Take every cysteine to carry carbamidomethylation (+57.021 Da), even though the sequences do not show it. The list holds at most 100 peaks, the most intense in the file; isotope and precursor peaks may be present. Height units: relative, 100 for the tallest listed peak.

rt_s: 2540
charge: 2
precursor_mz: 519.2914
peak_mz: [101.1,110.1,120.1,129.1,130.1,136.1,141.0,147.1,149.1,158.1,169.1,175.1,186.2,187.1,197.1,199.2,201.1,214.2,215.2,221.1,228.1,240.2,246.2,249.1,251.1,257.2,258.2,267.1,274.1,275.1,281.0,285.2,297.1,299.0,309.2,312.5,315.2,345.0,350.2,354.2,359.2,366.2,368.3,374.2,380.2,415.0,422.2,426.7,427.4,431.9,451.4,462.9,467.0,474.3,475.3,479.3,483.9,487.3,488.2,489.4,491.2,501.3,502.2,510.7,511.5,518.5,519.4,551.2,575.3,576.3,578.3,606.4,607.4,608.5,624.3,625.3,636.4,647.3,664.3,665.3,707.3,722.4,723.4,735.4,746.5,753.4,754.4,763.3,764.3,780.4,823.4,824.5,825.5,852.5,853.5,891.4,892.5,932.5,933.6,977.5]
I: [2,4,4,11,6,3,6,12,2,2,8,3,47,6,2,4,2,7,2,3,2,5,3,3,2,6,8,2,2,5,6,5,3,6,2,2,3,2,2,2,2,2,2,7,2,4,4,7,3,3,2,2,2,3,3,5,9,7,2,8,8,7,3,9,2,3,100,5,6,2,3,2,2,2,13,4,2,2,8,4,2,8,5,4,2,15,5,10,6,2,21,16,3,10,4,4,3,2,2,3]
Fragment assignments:
110.1  H immonium
129.1  y1-H2O
147.1  y1
158.1  a2
169.1  b2-NH3
186.2  b2
258.2  y2-NH3
267.1  b3-H2O
275.1  y2
285.2  b3
374.2  y3
426.7  y7^2
483.9  y8^2
487.3  y4
488.2  y4+i
551.2  b5
606.4  y5-H2O
607.4  y5-NH3
624.3  y5
625.3  y5+i
636.4  a6
647.3  b6-NH3
664.3  b6
665.3  b6+i
746.5  b7-NH3
753.4  y6
754.4  y6+i
763.3  b7
764.3  b7+i
852.5  y7
853.5  y7+i
891.4  b8
892.5  b8+i
Sequences that fit: {"ANVEHLVQK": "99%"}
Modifications: none
Molecular formula: C45H76N14O14
Cleavages seen: 8 of 8
Source protein: ATP-dependent 6-phosphofructokinase, muscle type (PFKM, P08237)
Position in protein: 607-615
Protein's organism: Homo sapiens
Precursor neutral mass: 1036.568 Da
Peptide ends: one end was not made by the enzyme

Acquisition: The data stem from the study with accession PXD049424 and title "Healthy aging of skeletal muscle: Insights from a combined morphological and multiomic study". The sample comes from Homo sapiens. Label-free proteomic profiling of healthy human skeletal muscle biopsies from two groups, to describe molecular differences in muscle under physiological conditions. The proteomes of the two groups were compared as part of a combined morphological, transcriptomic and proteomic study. Sample details: material: skeletal muscle biopsy; clinical group: healthy (no neuromuscular disorder); extract: whole tissue protein lysate, tryptic digest. Proteins were cut into peptides with trypsin. Instrument = Orbitrap Fusion Lumos; fragmentation = HCD. Low-resolution MS/MS; allow 0.5 m/z on fragment masses.